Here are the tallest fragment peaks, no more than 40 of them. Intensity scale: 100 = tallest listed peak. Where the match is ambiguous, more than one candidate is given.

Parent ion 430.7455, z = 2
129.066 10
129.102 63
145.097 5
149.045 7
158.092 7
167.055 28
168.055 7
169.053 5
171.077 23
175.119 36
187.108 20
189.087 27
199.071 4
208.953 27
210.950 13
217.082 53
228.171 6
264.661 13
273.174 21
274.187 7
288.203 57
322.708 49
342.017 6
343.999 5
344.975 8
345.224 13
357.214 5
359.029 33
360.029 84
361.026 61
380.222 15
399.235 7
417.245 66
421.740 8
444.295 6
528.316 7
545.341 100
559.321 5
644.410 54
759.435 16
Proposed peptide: TDVKELR [high]
Mods: none
Monoisotopic mass: 859.4763 Da
Precursor mass error: +0.1 ppm
Matched intensity: 56%
Neutral mass: 859.476 Da
Termini: one end was not made by the enzyme
Matched peaks: 158.092 = y1-NH3 | 175.119 = y1 | 189.087 = a2 | 199.071 = b2-H2O | 217.082 = b2 | 228.171 = VK internal | 264.661 = y4-NH3++ | 273.174 = y4++ | 288.203 = y2 | 322.708 = y5++ | 357.214 = VKE internal | 380.222 = y6++ | 399.235 = y3-H2O | 417.245 = y3 | 421.740 = precursor-H2O++ | 528.316 = y4-NH3 | 545.341 = y4 | 644.410 = y5 | 759.435 = y6

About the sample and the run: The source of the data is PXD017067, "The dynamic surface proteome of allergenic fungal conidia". Proteins were proteolysed with trypsin. The mass spectrometer was Q Exactive.